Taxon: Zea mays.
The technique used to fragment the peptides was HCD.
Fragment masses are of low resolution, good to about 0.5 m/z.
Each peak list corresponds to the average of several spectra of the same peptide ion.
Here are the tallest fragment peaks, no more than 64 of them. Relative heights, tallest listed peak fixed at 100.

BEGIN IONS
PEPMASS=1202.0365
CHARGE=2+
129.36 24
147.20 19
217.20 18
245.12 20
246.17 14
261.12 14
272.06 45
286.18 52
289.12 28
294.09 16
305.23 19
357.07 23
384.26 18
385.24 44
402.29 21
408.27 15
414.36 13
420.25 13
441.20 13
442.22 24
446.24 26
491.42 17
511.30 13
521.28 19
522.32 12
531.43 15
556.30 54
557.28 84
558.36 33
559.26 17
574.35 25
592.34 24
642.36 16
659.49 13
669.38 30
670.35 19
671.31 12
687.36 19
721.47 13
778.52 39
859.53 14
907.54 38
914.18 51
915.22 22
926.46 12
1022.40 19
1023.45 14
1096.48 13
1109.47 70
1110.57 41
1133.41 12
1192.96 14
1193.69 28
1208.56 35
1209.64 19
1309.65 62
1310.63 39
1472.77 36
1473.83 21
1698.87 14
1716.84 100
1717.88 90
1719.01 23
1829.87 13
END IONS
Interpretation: QC(cam)LGDLPFYTVSDEGEATDSAK 99%
Calculated mass: 2402.0584 Da
Fragment assignments:
147.20  y1
305.23  y3
420.25  y4
521.28  y5
592.34  y6
721.47  y7
778.52  y8
907.54  y9
1022.40  y10
1109.47  y11
1208.56  y12
1309.65  y13
1472.77  y14
1716.84  y16
1829.87  y17
289.12  b2
402.29  b3
574.35  b5
687.36  b6
1698.87  y16-H2O
272.06  b2-NH3
384.26  b3-H2O
385.24  b3-NH3
441.20  b4-H2O
442.22  b4-NH3
556.30  b5-H2O
557.28  b5-NH3
669.38  b6-H2O
261.12  a2
1192.96  p-H2O 2+
558.36  b5-NH3 isotope
1023.45  y10 isotope
1110.57  y11 isotope
1209.64  y12 isotope
1310.63  y13 isotope
1473.83  y14 isotope
1717.88  y16 isotope